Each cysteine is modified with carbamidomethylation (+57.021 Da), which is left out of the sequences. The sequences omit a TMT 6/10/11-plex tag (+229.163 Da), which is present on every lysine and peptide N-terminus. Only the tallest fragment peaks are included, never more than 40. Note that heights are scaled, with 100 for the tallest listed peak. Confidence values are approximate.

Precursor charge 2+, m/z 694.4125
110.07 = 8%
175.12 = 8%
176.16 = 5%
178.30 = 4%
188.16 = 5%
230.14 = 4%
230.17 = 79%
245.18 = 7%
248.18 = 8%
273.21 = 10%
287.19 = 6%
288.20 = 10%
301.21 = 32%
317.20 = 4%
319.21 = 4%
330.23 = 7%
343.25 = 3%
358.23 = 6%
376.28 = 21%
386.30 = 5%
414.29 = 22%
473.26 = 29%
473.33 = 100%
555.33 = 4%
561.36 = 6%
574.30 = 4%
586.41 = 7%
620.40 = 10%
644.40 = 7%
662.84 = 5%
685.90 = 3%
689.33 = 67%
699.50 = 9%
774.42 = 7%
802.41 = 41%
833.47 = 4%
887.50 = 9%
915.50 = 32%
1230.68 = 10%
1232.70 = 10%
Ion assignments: 376.28: y1 | 473.33: y2 | 586.41: y3 | 699.50: y4 | 287.19: b1 | 358.23: b2 | 473.26: b3 | 574.30: b4 | 689.33: b5 | 802.41: b6 | 915.50: b7 | 330.23: a2 | 774.42: a6 | 887.50: a7 | 685.90: precursor-NH3^2 | 230.17: whole tag
Proposed peptide: GADTDLLPK (99%)
PTMs: only the fixed ones
Monoisotopic mass: 1386.8124 Da
Mass error: -1.4 ppm
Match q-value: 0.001
From protein: D-aminoacyl-tRNA deacylase 2 (Dtd2, Q8BHA3)
Location: 51-59

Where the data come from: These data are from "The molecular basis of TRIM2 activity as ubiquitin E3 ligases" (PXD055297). Species in the dataset: Homo sapiens and Mus musculus. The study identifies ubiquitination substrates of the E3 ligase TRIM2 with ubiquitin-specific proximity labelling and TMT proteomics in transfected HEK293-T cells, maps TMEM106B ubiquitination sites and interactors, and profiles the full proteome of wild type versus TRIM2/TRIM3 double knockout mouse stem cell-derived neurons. Recorded for this sample: method: TMT isobaric labelling, high pH reversed-phase fractionation, nanoLC-MS/MS DDA; fraction: fraction 10. Enzyme used for proteolysis: trypsin. Precursor fragmentation: HCD.